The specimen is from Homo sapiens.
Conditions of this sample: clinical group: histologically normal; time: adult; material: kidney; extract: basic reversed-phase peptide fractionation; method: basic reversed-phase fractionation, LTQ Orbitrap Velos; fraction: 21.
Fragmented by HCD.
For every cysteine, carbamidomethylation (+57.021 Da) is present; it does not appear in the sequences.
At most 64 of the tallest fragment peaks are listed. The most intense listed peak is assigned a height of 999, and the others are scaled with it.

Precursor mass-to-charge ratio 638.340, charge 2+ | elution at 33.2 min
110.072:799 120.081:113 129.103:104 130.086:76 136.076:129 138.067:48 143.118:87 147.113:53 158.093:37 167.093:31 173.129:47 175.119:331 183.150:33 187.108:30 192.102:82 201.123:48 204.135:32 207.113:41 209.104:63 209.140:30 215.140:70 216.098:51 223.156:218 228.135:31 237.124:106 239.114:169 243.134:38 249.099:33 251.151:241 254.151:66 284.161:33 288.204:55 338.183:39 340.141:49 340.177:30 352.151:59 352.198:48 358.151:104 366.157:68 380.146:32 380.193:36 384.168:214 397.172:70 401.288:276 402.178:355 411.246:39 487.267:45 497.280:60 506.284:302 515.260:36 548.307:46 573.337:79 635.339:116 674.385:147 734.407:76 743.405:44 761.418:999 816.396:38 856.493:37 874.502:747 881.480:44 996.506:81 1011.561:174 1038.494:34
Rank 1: YTHLSTGDLLR
Est. probability: 99%
Mods: none | Calculated monoisotopic mass: 1274.6619 Da | Cleavages seen: 8 of 10 | Organism: Homo sapiens
Peak annotations: 761.418 is y7, 110.072 is imm(H), 874.502 is y8, 402.178 is b3, 175.119 is y1, 506.284 is y9++, 401.288 is y3, 251.151 is HL internal, 223.156 is HL-CO internal, 384.168 is b3-H2O, 1011.561 is y9, 239.114 is TH internal, 674.385 is y6, 136.076 is imm(Y), 237.124 is a2, 573.337 is y5, 497.280 is y9-H2O++, 288.204 is y2, 201.123 is LS internal, 352.198 is THL internal, 173.129 is LS-CO internal, 487.267 is a4, 743.405 is y7-H2O, 338.183 is HLS internal, 158.093 is y1-NH3, 856.493 is y8-H2O, 515.260 is b4